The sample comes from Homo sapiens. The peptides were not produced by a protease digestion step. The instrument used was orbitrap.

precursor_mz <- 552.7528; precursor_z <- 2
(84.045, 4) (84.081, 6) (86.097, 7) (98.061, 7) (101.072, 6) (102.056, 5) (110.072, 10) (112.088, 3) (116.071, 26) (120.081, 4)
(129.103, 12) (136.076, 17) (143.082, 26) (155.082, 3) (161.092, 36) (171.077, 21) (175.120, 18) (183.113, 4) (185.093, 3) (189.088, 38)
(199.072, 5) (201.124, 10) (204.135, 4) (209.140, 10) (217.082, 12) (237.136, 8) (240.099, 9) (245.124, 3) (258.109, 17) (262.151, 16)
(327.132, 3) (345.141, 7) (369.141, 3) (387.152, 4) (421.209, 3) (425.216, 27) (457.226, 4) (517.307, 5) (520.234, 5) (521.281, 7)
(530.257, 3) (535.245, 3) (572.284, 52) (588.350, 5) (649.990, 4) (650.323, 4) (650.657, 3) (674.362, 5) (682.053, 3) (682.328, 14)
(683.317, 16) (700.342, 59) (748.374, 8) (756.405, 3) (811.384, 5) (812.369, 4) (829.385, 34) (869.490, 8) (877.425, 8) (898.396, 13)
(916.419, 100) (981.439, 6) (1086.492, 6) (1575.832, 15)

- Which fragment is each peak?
  y1 +R 175.120 | y2 +S 262.151 | y3 +Y 425.216 | y4 +F 572.284 | y5 +Q 700.342 | y6 +E 829.385 | y7 +S 916.419 | b2 +ST 189.088 | y2-NH3 245.124 | y5-H2O 682.328 | y5-NH3 683.317 | b2-H2O 171.077 | b3-H2O 258.109 | b4-H2O 387.152 | a2 161.092 | int SE-H2O 199.072 | int SE 217.082 | int SEQ-H2O 327.132 | int SEQ 345.141 | imm. E-H2O 84.045 | imm. Q 101.072 | imm. E 102.056 | imm. R-NH3 112.088 | imm. F 120.081 | imm. Y 136.076

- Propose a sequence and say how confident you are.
  - STSEQFYSR - near certain, 99%

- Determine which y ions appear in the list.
  y1, y2, y3, y4, y5, y6 and y7.

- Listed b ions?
  b2.